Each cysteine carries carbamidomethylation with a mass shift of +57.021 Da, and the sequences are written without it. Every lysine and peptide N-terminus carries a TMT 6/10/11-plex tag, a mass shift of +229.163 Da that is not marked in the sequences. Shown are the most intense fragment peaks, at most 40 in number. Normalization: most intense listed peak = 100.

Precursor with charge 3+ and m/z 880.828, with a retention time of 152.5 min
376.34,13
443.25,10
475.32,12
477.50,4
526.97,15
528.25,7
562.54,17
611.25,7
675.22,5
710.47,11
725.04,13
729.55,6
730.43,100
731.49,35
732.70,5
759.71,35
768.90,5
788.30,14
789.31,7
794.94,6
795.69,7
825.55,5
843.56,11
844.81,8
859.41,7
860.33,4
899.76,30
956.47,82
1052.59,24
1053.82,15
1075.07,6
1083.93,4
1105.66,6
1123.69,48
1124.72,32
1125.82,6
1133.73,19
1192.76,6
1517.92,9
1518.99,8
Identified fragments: y_1+ = 376.34 | b_3+ = 443.25 | y_2+ = 475.32 | b_9++ = 526.97 | b_10++ = 562.54 | b_6+ = 710.47 | b_13++ = 725.04 | y_5+ = 730.43 | y_5+ M+1 = 731.49 | y_12++ = 759.71 | b_14++ = 768.90 | y_13++ = 794.94 | y_6+ = 843.56 | b_16++ or y_15-H2O++ = 899.76 | b_17++ = 956.47 | b_9+ = 1052.59 | b_10+ = 1123.69 | b_10+ M+1 = 1124.72 | y_9+ = 1192.76 | y_12+ = 1517.92 | y_12+ M+1 = 1518.99
Peptide: AAAPAVDQVAPDLSDFLPSAVK
Probability: 0.99
Other contenders: none in contention
Modified residues: only the fixed ones
Theoretical neutral mass: 2639.4576 Da
Cleavages seen: 10 of 21
Protein: Small-subunit processome (PAPYR_8964, A0ABQ8UCZ9)
Residues: 446-467
Protein's organism: Paratrimastix pyriformis
Observed mass: 2639.462 Da
Order not shown by the fragments: A1-A3, P4-V6, D7-V9, P11-L13, D15-F16, P18-A20

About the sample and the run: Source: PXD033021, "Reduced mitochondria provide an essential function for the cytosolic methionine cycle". Organism of origin: Paratrimastix pyriformis. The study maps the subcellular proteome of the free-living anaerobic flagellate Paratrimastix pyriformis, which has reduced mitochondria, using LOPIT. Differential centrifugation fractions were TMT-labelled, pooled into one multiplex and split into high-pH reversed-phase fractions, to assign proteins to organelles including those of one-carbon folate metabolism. Sample conditions: material: cells; tmt channels: differential centrifugation subcellular fractions (LOPIT). Peptides were generated by digestion with trypsin. Precursors were fragmented using CID; instrument: Orbitrap Fusion. Fragment m/z values are accurate only to about 0.5.